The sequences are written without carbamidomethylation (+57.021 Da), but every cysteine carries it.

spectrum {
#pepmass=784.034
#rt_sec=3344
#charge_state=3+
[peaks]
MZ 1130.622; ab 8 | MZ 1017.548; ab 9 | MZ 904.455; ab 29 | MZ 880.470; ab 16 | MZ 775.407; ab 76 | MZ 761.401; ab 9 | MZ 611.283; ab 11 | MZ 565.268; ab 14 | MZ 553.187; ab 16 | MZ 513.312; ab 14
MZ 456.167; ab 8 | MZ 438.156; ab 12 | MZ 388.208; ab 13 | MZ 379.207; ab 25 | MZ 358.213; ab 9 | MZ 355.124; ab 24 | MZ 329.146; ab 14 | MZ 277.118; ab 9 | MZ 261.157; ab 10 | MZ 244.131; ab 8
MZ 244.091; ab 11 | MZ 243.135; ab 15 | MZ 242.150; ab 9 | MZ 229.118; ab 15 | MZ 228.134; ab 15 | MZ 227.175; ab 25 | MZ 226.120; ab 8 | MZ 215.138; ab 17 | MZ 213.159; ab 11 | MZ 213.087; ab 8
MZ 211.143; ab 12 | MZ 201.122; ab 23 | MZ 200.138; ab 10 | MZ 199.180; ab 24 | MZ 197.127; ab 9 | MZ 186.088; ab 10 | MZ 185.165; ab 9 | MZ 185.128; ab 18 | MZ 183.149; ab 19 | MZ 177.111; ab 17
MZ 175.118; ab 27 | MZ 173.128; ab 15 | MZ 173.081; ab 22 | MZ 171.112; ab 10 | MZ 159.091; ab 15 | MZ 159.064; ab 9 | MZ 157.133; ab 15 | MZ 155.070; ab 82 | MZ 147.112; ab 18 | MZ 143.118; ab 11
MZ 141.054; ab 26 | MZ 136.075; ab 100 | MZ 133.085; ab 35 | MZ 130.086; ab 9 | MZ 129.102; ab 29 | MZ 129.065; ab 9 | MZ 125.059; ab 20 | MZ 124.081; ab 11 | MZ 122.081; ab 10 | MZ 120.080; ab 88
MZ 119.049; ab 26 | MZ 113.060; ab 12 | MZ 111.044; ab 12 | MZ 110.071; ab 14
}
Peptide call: [-17.0265]-QDQTDIEMFELLEPIADGFR
Confidence: 90%
Also possible: none in contention
Modifications: cyclisation to pyroglutamate on the N-terminus
Calculated mass: 2349.0835 Da
Matched intensity: 29%
Backbone bonds with an ion: 9 of 19
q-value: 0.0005
Ion assignments: {"120.080": "immonium F", "175.118": "y1", "244.091": "ADG internal", "355.124": "b3", "379.207": "y3", "388.208": "y7^2", "438.156": "b4-H2O", "456.167": "b4", "553.187": "b5-H2O", "565.268": "y5", "775.407": "y7", "904.455": "y8", "1017.548": "y9", "1130.622": "y10"}

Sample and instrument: Recorded for this sample: organism: human gut metagenome; material: feces (ex vivo cultured gut microbiota). Proteolysis: trypsin. Mass spectrometer: Orbitrap Exploris 480. Fragmentation method: HCD.